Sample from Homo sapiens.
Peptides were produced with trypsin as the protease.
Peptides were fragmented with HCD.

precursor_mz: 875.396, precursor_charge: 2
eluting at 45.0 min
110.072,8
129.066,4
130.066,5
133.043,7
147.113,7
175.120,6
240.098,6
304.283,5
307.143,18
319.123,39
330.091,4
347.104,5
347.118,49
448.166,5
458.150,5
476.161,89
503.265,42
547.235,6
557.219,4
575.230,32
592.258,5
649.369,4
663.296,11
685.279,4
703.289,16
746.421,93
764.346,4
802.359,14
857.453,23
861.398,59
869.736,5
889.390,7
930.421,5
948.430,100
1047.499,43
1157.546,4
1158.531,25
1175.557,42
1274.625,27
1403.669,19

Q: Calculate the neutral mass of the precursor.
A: It is 1748.777 Da, since (m/z − 1.00728) × 2 gives that value.

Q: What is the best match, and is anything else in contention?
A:
  C[Carbamidomethyl]WEVQVSPTC[Carbamidomethyl]PVC[Carbamidomethyl]K: very strong

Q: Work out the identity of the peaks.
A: 133.043 [a(1)], 147.113 [y(1)], 307.143 [y(2)], 319.123 [a(2)], 347.118 [b(2)], 448.166 [a(3)], 458.150 [b(3)-H2O], 476.161 [b(3)], 503.265 [y(4)], 547.235 [a(4)], 557.219 [b(4)-H2O], 575.230 [b(4)], 663.296 [y(5)], 685.279 [b(5)-H2O], 703.289 [b(5)], 764.346 [y(6)], 802.359 [b(6)], 861.398 [y(7)], 889.390 [b(7)], 930.421 [y(8)-H2O], 948.430 [y(8)], 1047.499 [y(9)], 1157.546 [y(10)-H2O], 1158.531 [y(10)-NH3], 1175.557 [y(10)], 1274.625 [y(11)], 1403.669 [y(12)]

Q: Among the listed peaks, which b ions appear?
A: b2, b3, b4, b5, b6 and b7.

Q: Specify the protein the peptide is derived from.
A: E3 ubiquitin-protein ligase TRIM35 (TRIM35, Q9UPQ4), residues 48 to 61.

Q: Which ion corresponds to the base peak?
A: m/z: 948.430 | Ion: y(8) | Description: the last 8 residues (SPTCPVCK), charge 1+